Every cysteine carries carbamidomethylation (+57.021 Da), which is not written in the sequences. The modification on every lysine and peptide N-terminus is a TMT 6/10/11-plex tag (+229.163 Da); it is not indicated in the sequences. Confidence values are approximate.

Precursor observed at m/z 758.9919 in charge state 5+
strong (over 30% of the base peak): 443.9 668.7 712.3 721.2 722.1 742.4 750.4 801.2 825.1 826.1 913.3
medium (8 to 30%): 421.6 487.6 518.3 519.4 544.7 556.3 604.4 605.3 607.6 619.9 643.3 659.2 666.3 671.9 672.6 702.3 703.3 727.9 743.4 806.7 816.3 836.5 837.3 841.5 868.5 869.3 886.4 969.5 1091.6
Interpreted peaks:
518.3  y4+
886.4  y8+
443.9  y8++
619.9  y12++
825.1  y16++
868.5  y17++ +S
556.3  b3+ +QVV
643.3  b4+ +S
742.4  b5+ +V
841.5  b6+ +V
969.5  b7+ +Q
743.4  b5+ 13C
Candidates: {"QVVSVVQDEEVGLPFEASPESPPPASPDGVTEIR": "strong"}
Monoisotopic mass: 3789.9152 Da
Error: +2.1 ppm
Backbone bonds with an ion: 10 of 33
Source protein: Protein Niban 2 (NIBAN2, Q96TA1)
Organism: Homo sapiens

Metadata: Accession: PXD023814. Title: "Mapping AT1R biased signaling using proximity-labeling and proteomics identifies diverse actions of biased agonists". Organism(s): Homo sapiens. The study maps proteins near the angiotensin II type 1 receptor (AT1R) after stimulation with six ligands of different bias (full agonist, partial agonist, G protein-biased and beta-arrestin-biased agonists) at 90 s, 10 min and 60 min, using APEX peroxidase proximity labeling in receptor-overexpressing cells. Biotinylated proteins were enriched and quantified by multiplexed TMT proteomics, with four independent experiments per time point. Sample details: material: cells (streptavidin-enriched proximity-labeled proteins); genotype: doxycycline-inducible AT1R-APEX overexpression; extract: biotin-streptavidin enrichment; method: TMT multiplexed labeling, Orbitrap. The protease used was trypsin. Fragmentation type: CID. MS2 resolution: low (0.5 m/z tolerance).